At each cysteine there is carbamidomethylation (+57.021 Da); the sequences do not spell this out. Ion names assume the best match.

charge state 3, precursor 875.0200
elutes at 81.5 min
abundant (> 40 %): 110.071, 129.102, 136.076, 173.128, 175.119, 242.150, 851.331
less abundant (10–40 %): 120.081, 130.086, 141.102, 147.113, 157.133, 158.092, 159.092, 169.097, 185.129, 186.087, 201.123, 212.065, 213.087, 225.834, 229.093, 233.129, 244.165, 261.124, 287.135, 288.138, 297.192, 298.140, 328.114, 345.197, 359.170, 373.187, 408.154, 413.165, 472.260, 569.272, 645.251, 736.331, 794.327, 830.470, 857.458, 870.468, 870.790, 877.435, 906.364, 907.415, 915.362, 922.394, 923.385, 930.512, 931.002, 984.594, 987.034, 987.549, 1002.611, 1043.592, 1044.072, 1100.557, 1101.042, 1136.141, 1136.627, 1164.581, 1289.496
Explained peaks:
* 147.113 = y1 +K
* 569.272 = y5
* 1289.496 = y11
* 645.251 = y11^2
* 851.331 = y15^2
* 915.362 = y16^2 +Q
* 922.394 = b8
* 129.102 = y1-H2O
* 130.086 = y1-NH3
* 261.124 = y2-NH3
* 298.140 = internal PAE
* 328.114 = internal DPD
* 413.165 = internal PAED
* 736.331 = internal PYM[+15.9949]SIQ
* 120.081 = imm(F)
* 136.076 = imm(Y)
Call: GEPYM[+15.9949]SIQPAEDPDDYDDGFSMK (confidence 60%)
Precursor neutral mass: 2622.038 Da

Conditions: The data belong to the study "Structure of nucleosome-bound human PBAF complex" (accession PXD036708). The sample material stems from Homo sapiens. Experimental condition: strain: Expi293F; material: purified recombinant PBAF complex bound to acetylated nucleosome; treatment: DSS cross-linking with ADP-BeF3. Digest: trypsin. Data were collected with HCD fragmentation on Q Exactive.